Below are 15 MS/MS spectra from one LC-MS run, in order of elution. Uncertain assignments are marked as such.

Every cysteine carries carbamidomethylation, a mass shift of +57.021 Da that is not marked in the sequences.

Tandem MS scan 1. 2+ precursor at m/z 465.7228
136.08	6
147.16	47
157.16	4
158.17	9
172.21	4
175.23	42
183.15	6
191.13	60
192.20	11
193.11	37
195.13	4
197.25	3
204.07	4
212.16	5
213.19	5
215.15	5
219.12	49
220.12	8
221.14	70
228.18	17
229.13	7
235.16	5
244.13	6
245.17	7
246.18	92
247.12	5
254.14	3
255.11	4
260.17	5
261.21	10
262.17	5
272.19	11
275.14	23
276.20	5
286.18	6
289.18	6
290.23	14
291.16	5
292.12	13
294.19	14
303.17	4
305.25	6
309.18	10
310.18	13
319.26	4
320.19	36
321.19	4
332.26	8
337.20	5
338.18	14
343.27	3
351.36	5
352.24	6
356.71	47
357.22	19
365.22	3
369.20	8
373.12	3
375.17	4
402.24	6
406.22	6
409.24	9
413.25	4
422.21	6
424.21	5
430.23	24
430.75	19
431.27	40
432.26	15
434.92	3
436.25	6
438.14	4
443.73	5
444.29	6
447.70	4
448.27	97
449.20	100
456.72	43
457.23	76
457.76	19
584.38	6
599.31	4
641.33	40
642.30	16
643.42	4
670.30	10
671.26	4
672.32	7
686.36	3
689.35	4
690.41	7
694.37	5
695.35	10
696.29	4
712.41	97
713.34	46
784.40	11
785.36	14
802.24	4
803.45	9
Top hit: AFAGDHANK
Estimated confidence: almost certain, 99%
Elemental formula: C40H59N13O13 | Explained intensity: 35% | Cleavages seen: 7 of 8 | Measured neutral mass: 929.431 Da | Order not fixed by the main ion series: D5-H6
Marked peaks:
- 147.16: y1
- 191.13: a2
- 219.12: b2
- 261.21: y2
- 272.19: b3-H2O
- 290.23: b3
- 332.26: y3
- 356.71: y7^2+
- 430.23: y8^2+
- 444.29: b5-H2O
- 456.72: p-H2O^2+
- 584.38: y5
- 599.31: b6
- 641.33: y6
- 642.30: y6 isotope
- 670.30: b7
- 671.26: b7 isotope
- 694.37: y7-H2O
- 695.35: y7-NH3
- 696.29: y7-NH3 isotope
- 712.41: y7
- 713.34: y7 isotope
- 784.40: b8

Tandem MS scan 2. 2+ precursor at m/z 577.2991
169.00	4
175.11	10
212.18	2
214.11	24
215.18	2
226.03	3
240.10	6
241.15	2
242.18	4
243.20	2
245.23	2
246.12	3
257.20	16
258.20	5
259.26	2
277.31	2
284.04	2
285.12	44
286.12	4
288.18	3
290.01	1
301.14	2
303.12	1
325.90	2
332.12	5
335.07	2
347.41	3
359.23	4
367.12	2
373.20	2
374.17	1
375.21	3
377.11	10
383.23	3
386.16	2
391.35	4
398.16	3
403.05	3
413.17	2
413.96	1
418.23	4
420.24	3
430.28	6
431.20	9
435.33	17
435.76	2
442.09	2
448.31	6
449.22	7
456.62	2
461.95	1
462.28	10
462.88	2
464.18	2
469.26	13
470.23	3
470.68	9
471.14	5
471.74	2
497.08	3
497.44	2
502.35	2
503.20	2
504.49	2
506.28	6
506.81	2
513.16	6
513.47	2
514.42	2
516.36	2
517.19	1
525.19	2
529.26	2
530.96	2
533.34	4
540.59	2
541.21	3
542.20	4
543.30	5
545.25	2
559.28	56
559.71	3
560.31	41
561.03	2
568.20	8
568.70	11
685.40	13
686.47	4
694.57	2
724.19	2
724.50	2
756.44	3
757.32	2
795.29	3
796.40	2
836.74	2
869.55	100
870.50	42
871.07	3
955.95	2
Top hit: GDSVALGEHIR
Estimated confidence: about even, 45%
Close rivals: KKYVEEMAR (less likely, 5%); other (about even, 50%)
Measured neutral mass: 1152.584 Da
Marked peaks, assuming the first:
- 175.11: y1
- 242.18: b3-H2O
- 288.18: y2
- 359.23: b4
- 430.28: b5
- 543.30: b6
- 568.20: p-H2O^2+
- 724.50: y6

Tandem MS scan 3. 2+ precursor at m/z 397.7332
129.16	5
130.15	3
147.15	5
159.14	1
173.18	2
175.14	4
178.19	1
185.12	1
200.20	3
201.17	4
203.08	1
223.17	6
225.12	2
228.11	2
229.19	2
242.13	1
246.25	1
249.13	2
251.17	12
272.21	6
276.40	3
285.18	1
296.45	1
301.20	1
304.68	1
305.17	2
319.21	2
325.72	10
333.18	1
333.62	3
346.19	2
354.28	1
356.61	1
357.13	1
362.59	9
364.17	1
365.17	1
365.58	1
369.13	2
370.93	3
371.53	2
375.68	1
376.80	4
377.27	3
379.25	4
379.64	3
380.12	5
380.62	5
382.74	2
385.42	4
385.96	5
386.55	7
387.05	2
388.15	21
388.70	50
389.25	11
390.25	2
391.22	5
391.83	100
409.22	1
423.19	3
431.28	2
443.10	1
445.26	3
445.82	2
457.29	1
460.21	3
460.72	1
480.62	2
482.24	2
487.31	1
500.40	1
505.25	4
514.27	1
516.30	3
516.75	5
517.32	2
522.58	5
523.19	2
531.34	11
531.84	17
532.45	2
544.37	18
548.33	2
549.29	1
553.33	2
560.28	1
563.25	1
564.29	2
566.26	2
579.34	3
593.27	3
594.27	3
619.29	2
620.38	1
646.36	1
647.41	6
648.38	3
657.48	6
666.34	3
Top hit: KVSAHPR
Estimated confidence: more likely than not, 80%
Close rivals: KSAVHPR (less likely, 15%)
Measured neutral mass: 793.452 Da
Marked peaks, assuming the first:
- 175.14: y1
- 200.20: a2
- 272.21: y2
- 388.70: p-H2O^2+
- 391.22: y3-H2O
- 505.25: b5-H2O
- 523.19: b5
- 666.34: y6

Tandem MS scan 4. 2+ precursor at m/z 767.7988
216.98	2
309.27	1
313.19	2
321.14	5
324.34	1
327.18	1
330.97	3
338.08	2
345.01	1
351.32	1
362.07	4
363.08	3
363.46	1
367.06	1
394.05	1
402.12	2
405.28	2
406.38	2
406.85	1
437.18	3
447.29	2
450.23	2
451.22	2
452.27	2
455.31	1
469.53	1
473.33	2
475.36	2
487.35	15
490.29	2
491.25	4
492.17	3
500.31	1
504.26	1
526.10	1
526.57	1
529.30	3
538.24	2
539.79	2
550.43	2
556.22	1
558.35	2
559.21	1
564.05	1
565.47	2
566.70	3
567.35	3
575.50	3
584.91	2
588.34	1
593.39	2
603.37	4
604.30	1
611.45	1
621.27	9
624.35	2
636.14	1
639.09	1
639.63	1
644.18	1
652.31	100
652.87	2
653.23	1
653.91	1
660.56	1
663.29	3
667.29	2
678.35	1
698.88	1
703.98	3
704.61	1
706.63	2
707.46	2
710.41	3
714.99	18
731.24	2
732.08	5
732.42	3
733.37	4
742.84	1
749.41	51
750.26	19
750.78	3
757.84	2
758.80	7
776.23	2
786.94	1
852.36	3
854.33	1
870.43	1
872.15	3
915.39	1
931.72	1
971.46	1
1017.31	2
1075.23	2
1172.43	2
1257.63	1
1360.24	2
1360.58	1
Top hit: DTADGCGTQEHGMR
Estimated confidence: highly likely, 90%
Elemental formula: C57H91N21O25S2 | Explained intensity: 4% | Cleavages seen: 3 of 13 | Measured neutral mass: 1533.583 Da | Order not fixed by the main ion series: T2-D4, G5-H11, G12-R14
Marked peaks:
- 566.70: y10^2+
- 710.41: y13^2+
- 758.80: p-H2O^2+
- 1172.43: b11

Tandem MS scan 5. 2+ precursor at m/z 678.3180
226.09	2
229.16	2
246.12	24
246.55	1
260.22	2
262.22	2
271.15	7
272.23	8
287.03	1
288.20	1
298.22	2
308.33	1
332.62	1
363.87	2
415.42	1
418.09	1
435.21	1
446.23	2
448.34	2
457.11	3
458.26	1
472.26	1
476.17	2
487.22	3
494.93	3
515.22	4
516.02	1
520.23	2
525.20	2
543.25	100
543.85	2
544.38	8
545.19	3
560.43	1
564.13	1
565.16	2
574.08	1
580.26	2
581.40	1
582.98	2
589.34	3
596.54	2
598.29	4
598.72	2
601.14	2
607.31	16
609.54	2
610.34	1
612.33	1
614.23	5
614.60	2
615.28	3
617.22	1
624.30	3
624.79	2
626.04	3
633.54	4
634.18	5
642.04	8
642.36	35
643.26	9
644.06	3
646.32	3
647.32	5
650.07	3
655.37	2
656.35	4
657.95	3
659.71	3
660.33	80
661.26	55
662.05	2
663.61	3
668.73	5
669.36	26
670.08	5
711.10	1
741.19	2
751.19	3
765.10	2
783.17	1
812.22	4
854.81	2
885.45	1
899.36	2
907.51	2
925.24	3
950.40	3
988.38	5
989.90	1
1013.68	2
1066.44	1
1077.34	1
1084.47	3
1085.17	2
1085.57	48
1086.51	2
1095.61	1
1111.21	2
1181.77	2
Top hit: AAQPPM[+15.9949]EASGGAPR
Estimated confidence: almost certain, 99%
Elemental formula: C55H90N18O20S | Explained intensity: 36% | Cleavages seen: 5 of 13 | Measured neutral mass: 1354.621 Da | Order not fixed by the main ion series: P5-S9, G10-A12, P13-R14
Marked peaks:
- 271.15: b3
- 272.23: y2
- 457.11: y5
- 494.93: y10^2+
- 543.25: y11^2+
- 607.31: y12^2+
- 669.36: p-H2O^2+
- 988.38: y10
- 1084.47: b12
- 1085.57: y11
- 1086.51: y11 isotope

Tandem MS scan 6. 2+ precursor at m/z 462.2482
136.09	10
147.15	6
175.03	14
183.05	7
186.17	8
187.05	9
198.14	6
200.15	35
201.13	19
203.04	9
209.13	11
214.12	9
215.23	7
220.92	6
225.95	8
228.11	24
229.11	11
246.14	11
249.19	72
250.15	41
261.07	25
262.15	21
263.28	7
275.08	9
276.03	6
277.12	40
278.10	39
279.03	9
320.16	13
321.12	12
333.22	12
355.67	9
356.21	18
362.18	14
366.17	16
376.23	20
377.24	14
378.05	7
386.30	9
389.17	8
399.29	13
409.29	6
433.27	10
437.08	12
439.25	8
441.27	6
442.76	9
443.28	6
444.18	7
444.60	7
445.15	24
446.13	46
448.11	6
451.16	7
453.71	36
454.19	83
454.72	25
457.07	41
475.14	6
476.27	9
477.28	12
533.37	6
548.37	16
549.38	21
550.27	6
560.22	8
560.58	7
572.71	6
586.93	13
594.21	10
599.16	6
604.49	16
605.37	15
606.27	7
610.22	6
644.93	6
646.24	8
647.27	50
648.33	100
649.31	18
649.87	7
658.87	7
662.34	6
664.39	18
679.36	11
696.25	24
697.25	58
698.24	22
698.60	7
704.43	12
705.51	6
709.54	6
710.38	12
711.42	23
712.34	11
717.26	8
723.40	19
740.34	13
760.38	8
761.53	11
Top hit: YIVSQGTR
Estimated confidence: highly likely, 95%
Elemental formula: C40H66N12O13 | Explained intensity: 29% | Cleavages seen: 6 of 7 | Measured neutral mass: 922.482 Da | Order not fixed by the main ion series: S4-Q5
Marked peaks:
- 175.03: y1
- 249.19: a2
- 277.12: b2
- 333.22: y3
- 376.23: b3
- 443.28: y4-H2O
- 444.18: y4-NH3
- 445.15: b4-H2O
- 454.19: p-NH3^2+
- 548.37: y5
- 647.27: y6
- 648.33: b6
- 649.31: b6 isotope
- 760.38: y7

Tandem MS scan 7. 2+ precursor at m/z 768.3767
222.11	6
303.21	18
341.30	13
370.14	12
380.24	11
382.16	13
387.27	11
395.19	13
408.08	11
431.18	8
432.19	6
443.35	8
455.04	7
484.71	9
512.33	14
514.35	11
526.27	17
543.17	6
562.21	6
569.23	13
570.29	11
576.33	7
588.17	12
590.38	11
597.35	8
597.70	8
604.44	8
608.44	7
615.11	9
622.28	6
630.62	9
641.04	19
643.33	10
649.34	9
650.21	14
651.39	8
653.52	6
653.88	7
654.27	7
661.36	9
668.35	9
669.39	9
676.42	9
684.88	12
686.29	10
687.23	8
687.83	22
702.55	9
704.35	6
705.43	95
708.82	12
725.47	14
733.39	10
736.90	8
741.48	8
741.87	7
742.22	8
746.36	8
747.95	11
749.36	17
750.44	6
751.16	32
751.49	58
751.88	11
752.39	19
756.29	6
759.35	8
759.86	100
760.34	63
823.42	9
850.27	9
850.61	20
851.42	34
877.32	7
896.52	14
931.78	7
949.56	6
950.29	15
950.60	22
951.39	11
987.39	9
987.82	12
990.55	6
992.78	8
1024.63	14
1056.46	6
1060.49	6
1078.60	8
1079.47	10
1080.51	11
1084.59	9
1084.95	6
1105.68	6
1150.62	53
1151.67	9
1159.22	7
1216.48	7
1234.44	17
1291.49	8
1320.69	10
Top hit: ETGVAEVTTSEEKR
Estimated confidence: highly likely, 90%
Elemental formula: C62H106N18O27 | Explained intensity: 22% | Cleavages seen: 7 of 13 | Measured neutral mass: 1534.739 Da | Order not fixed by the main ion series: E1-T2, G3-V4, T9-E12, K13-R14
Marked peaks:
- 303.21: y2
- 387.27: b4
- 543.17: y4-H2O
- 569.23: b6-H2O
- 653.52: y12^2+
- 668.35: b7-H2O
- 686.29: b7
- 749.36: y6
- 750.44: y6 isotope
- 759.86: p-H2O^2+
- 760.34: p-NH3^2+
- 850.61: y7
- 949.56: y8
- 1060.49: y9-H2O
- 1078.60: y9

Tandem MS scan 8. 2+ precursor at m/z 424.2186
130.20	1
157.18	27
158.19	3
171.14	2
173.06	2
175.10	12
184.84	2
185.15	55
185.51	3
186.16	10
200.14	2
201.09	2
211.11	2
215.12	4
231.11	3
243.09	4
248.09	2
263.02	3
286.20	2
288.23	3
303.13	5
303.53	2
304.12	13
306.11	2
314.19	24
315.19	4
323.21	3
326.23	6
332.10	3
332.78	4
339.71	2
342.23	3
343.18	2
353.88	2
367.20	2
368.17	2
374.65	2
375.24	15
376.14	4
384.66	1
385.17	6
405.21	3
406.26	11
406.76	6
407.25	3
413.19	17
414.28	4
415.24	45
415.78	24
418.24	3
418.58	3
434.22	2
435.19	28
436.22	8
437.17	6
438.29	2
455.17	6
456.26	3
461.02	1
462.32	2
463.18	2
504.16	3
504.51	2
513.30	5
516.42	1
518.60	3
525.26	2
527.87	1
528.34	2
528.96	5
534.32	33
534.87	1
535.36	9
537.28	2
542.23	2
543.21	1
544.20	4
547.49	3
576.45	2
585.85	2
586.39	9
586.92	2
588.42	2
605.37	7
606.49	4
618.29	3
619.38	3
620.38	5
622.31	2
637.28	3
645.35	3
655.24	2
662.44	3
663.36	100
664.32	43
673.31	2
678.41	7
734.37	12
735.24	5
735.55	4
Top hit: LAEVMER
Estimated confidence: almost certain, 99%
Elemental formula: C35H62N10O12S | Explained intensity: 59% | Cleavages seen: 6 of 6 | Measured neutral mass: 846.423 Da | Order not fixed by the main ion series: none
Marked peaks:
- 157.18: a2
- 175.10: y1
- 185.15: b2
- 304.12: y2
- 314.19: b3
- 413.19: b4
- 414.28: b4 isotope
- 415.24: p-H2O^2+
- 435.19: y3
- 436.22: y3 isotope
- 534.32: y4
- 544.20: b5
- 663.36: y5
- 664.32: y5 isotope
- 734.37: y6
- 735.24: y6 isotope

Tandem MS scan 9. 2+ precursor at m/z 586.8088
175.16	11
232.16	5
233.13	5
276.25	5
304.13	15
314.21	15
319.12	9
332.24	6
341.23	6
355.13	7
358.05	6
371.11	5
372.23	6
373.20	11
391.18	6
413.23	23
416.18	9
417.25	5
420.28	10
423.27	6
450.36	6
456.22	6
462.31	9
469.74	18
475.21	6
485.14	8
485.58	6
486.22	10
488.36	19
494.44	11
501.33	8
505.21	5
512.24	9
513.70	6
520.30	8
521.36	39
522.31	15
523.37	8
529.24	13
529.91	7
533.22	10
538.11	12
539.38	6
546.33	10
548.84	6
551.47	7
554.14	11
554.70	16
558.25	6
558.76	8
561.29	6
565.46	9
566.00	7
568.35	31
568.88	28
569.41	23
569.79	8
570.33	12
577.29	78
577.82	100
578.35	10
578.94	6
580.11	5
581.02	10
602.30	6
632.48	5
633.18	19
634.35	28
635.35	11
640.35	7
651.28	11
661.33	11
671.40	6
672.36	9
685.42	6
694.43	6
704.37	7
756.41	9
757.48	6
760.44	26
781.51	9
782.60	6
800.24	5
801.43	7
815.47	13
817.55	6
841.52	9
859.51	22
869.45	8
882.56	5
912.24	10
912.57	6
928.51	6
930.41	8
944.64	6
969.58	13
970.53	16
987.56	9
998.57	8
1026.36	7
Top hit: NAQVVQAWTR
Estimated confidence: almost certain, 99%
Elemental formula: C51H81N17O15 | Explained intensity: 28% | Cleavages seen: 8 of 9 | Measured neutral mass: 1171.603 Da | Order not fixed by the main ion series: N1-A2
Marked peaks:
- 175.16: y1
- 276.25: y2
- 314.21: b3
- 413.23: b4
- 462.31: y3
- 494.44: y8^2+ or b5-H2O
- 512.24: b5
- 533.22: y4
- 577.82: p-H2O^2+
- 640.35: b6
- 661.33: y5
- 694.43: b7-NH3
- 760.44: y6
- 841.52: y7-H2O
- 859.51: y7
- 869.45: a8
- 969.58: y8-H2O
- 970.53: y8-NH3 or a9
- 987.56: y8
- 998.57: b9

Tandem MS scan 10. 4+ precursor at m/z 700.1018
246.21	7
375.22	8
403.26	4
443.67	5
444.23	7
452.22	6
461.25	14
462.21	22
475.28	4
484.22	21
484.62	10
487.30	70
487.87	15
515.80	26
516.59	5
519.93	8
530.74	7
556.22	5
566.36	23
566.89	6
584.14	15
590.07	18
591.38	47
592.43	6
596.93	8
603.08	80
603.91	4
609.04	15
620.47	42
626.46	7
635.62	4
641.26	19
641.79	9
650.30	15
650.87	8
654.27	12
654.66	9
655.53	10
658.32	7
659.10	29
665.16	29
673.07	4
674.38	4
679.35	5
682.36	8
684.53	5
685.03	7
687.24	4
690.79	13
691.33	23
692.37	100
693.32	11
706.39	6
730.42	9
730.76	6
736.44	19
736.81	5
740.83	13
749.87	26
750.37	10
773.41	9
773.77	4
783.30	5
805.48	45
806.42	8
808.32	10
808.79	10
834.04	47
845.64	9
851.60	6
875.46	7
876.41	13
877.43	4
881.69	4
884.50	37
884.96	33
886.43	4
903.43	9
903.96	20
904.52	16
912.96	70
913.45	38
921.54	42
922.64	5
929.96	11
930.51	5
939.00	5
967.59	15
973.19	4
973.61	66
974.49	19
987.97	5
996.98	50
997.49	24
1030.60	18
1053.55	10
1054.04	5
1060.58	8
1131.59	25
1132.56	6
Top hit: IFLHHSSVPYTESPATGPAITESEVK
Estimated confidence: almost certain, 99%
Elemental formula: C126H193N31O41 | Explained intensity: 51% | Cleavages seen: 13 of 25 | Measured neutral mass: 2796.378 Da | Order not fixed by the main ion series: I1-V8, P9-E12, P14-A15, V25-K26
Marked peaks:
- 246.21: y2
- 375.22: y3
- 461.25: b8^2+
- 462.21: y4
- 487.30: y9^2+
- 515.80: y10^2+
- 566.36: y11^2+
- 591.38: y5
- 592.43: y5 isotope
- 650.30: y13^2+
- 674.38: y6-H2O
- 692.37: y6
- 693.32: y6 isotope
- 706.39: b12^2+
- 805.48: y7
- 806.42: y7 isotope
- 834.04: b15^2+
- 876.41: y8
- 877.43: y8 isotope
- 884.50: b16^2+
- 903.96: b17-H2O^2+
- 912.96: b17^2+
- 921.54: b8
- 922.64: b8 isotope
- 939.00: y18^2+
- 973.61: y9
- 974.49: y9 isotope
- 996.98: b19^2+
- 1030.60: y10
- 1053.55: b20^2+
- 1131.59: y11
- 1132.56: y11 isotope

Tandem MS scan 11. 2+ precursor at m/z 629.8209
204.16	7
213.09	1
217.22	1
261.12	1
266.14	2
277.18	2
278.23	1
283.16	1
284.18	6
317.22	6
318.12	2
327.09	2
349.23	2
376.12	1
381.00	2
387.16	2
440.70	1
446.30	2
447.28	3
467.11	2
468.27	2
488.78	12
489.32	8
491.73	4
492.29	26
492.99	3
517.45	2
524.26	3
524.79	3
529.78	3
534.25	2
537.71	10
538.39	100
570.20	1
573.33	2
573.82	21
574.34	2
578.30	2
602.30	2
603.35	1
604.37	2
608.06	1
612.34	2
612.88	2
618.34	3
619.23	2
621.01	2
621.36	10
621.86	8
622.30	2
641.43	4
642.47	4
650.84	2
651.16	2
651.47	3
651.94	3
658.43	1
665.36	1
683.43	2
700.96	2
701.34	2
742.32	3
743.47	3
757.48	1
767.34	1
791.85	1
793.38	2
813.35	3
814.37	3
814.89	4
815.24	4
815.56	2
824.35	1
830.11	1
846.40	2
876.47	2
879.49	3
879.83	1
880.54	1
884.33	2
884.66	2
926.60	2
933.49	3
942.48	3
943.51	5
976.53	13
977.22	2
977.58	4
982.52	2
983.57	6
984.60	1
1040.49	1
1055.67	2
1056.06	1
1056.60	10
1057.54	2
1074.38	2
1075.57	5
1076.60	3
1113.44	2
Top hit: [+42.0106]-AAPNAQFAEIGK
Estimated confidence: highly likely, 90%
Elemental formula: C56H87N15O18 | Explained intensity: 12% | Cleavages seen: 5 of 11 | Measured neutral mass: 1257.627 Da | Order not fixed by the main ion series: A1-A2, P3-F7, G11-K12
Marked peaks:
- 204.16: y2
- 317.22: y3
- 446.30: y4
- 517.45: y5
- 537.71: y10^2+
- 578.30: b6-NH3
- 742.32: b7
- 813.35: b8
- 942.48: b9
- 1055.67: b10
- 1056.60: y10-H2O

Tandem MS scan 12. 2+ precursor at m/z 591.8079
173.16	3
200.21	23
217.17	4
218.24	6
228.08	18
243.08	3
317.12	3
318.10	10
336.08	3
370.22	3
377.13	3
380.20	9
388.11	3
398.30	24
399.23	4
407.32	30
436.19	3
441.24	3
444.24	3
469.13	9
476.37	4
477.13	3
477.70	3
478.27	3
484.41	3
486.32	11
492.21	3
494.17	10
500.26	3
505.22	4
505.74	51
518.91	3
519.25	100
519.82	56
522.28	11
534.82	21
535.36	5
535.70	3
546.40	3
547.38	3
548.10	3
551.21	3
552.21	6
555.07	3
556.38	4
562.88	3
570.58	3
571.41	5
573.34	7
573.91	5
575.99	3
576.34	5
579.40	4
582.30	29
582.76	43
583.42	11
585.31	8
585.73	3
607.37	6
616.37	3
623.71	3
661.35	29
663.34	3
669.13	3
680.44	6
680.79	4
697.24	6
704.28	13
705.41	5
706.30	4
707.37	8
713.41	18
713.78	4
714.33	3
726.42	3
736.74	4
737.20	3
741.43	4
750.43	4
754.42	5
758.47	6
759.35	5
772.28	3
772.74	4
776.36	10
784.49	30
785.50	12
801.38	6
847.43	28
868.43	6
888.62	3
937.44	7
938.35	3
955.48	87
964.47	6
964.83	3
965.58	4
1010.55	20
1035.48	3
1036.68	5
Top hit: NISNFSLPYK
Estimated confidence: almost certain, 99%
Elemental formula: C55H83N13O16 | Explained intensity: 26% | Cleavages seen: 7 of 9 | Measured neutral mass: 1181.601 Da | Order not fixed by the main ion series: P8-K10
Marked peaks:
- 200.21: a2
- 228.08: b2
- 407.32: y3
- 534.82: y9^2+
- 576.34: b5
- 582.76: p-H2O^2+
- 607.37: y5
- 663.34: b6
- 754.42: y6
- 776.36: b7
- 868.43: y7
- 937.44: y8-H2O
- 955.48: y8

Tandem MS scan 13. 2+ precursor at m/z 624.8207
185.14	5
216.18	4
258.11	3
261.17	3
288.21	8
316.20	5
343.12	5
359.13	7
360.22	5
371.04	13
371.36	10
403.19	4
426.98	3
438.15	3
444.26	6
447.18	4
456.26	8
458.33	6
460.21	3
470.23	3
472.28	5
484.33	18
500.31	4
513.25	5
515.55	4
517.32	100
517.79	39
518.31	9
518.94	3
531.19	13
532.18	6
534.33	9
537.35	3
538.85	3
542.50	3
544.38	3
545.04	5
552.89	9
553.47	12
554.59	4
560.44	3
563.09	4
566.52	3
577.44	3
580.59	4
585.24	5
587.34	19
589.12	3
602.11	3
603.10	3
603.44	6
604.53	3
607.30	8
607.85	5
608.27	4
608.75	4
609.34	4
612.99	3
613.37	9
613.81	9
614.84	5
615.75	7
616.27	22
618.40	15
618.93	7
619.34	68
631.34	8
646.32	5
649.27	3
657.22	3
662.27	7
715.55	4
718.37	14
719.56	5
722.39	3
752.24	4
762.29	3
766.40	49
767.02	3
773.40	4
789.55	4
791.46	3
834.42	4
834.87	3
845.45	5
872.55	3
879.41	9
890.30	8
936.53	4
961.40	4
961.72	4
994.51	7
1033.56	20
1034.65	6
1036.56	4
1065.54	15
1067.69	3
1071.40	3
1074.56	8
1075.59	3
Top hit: SGAPFAMEVALR
Estimated confidence: almost certain, 99%
Elemental formula: C55H89N15O16S | Explained intensity: 30% | Cleavages seen: 9 of 11 | Measured neutral mass: 1247.627 Da | Order not fixed by the main ion series: S1-G2, V9-A10
Marked peaks:
- 216.18: b3
- 288.21: y2
- 458.33: y4
- 460.21: b5
- 513.25: b6-H2O
- 517.32: y9^2+
- 531.19: b6
- 532.18: b6 isotope
- 552.89: y10^2+
- 587.34: y5
- 662.27: b7
- 718.37: y6
- 719.56: y6 isotope
- 773.40: b8-H2O
- 936.53: y8
- 961.40: b10
- 1033.56: y9
- 1034.65: y9 isotope
- 1074.56: b11
- 1075.59: b11 isotope

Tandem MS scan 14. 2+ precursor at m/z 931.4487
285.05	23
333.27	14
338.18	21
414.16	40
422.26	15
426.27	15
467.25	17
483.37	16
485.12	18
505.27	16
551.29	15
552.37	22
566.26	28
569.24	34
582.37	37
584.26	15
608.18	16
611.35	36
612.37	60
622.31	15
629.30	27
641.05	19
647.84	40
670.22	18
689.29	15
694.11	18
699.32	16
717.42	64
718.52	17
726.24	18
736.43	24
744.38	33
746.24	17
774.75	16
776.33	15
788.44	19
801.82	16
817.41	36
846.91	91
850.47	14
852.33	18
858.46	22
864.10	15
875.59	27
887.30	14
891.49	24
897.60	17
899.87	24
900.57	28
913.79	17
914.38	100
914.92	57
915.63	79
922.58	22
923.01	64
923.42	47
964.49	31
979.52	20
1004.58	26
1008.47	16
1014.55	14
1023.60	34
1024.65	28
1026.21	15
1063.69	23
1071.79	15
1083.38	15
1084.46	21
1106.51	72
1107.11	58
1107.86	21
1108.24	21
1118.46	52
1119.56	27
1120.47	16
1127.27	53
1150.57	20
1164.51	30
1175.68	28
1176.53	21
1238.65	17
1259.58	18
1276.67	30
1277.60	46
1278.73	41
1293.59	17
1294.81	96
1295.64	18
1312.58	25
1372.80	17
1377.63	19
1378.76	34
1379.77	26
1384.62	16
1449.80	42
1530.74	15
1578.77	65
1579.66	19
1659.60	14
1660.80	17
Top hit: FHEATTGPEILDAFEGK
Estimated confidence: almost certain, 99%
Elemental formula: C84H124N20O28 | Explained intensity: 17% | Cleavages seen: 9 of 16 | Measured neutral mass: 1860.883 Da | Order not fixed by the main ion series: F1-H2, P8-I10, L11-D12, A13-F14, E15-K17
Marked peaks:
- 285.05: b2
- 333.27: y3
- 414.16: b3
- 467.25: b4-H2O
- 485.12: b4
- 551.29: y5
- 726.24: b7-H2O
- 744.38: b7
- 922.58: p-H2O^2+
- 923.42: p-NH3^2+
- 1083.38: b10
- 1118.46: y10
- 1119.56: y10 isotope
- 1175.68: y11
- 1176.53: y11 isotope
- 1259.58: y12-NH3
- 1276.67: y12
- 1293.59: b12-H2O
- 1377.63: y13

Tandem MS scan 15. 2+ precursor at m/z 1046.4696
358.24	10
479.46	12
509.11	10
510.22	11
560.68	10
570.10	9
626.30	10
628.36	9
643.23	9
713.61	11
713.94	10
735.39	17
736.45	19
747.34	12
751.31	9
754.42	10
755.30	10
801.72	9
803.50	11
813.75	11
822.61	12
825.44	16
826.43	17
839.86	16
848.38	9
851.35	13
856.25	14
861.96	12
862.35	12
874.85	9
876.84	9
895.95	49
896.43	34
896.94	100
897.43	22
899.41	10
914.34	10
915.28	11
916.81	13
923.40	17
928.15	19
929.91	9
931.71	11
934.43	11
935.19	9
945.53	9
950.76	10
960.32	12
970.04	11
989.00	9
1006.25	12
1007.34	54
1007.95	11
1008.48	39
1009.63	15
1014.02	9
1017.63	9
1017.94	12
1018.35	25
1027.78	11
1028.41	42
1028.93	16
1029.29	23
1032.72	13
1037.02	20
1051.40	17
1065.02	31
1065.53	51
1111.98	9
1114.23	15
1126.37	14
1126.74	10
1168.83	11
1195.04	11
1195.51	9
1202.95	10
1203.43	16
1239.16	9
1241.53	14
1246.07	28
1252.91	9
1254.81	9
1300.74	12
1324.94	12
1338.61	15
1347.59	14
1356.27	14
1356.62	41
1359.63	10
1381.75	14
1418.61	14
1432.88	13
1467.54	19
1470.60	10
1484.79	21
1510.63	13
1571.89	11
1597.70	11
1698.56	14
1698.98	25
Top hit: MYVTLQDDGSEDDLSYIK
Estimated confidence: highly likely, 90%
Elemental formula: C90H138N20O35S | Explained intensity: 10% | Cleavages seen: 7 of 17 | Measured neutral mass: 2090.925 Da | Order not fixed by the main ion series: M1-V3, G9-L14, S15-K18
Marked peaks:
- 510.22: y4
- 736.45: b6
- 851.35: b7
- 1126.74: y10
- 1241.53: y11
- 1356.62: y12
- 1484.79: y13
- 1597.70: y14
- 1698.98: y15

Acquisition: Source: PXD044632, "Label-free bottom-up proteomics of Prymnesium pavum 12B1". Origin (species): Prymnesium parvum. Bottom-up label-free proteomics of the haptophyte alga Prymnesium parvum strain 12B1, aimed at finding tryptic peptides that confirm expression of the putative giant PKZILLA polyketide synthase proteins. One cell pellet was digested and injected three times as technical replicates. Sample conditions: strain: 12B1; material: lyophilized cell pellet; extract: tryptic peptides (urea/SDS lysate). The proteins had been digested by trypsin. Instrument = Orbitrap Fusion; fragmentation = CID. Expect fragment mass errors of up to 0.5 m/z.